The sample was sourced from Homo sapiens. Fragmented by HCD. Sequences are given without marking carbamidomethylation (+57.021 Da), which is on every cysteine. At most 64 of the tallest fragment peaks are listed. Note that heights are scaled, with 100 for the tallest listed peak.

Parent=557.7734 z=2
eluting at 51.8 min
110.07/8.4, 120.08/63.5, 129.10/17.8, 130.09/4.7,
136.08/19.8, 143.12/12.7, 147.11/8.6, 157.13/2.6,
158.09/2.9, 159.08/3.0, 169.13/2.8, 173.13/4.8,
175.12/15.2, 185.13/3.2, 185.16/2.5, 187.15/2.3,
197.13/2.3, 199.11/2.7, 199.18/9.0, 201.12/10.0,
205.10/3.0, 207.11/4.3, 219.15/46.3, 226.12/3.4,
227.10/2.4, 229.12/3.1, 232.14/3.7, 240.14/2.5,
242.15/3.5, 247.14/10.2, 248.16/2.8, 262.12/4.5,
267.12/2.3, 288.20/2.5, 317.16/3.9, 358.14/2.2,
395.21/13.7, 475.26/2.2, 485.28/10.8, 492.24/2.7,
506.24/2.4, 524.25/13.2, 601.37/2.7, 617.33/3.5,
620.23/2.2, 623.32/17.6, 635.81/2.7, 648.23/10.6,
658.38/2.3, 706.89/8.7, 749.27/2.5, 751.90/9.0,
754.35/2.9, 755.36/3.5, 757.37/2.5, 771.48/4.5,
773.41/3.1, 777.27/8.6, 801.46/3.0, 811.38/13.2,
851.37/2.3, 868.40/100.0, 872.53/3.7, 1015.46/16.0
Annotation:
ion	m/z
y(8)+	868.40
imm F	120.08
a(2)+	219.15
imm Y	136.08
y(5)+	623.32
y(9)+	1015.46
y(1)+	175.12
y(3)+	395.21
y(7)+	811.38
y(4)+	524.25
b(2)+	247.14
int(VE-CO)	201.12
int(FGG)	262.12
y(2)+	232.14
int(VE)	229.12
int(FG)	205.10
y(6)+	754.35
y(1)-NH3+	158.09
y(8)-NH3+	851.37
Plausible peptides:
#1 VFGGMVEYGR - 0.99
Chemical formula: C50H75N13O14S | Theoretical neutral mass: 1113.5277 Da | Explained intensity: 63% | Bond coverage: 9 of 9 | Organism: Homo sapiens | Neutral mass: 1113.532 Da | Residues the ladder does not order: none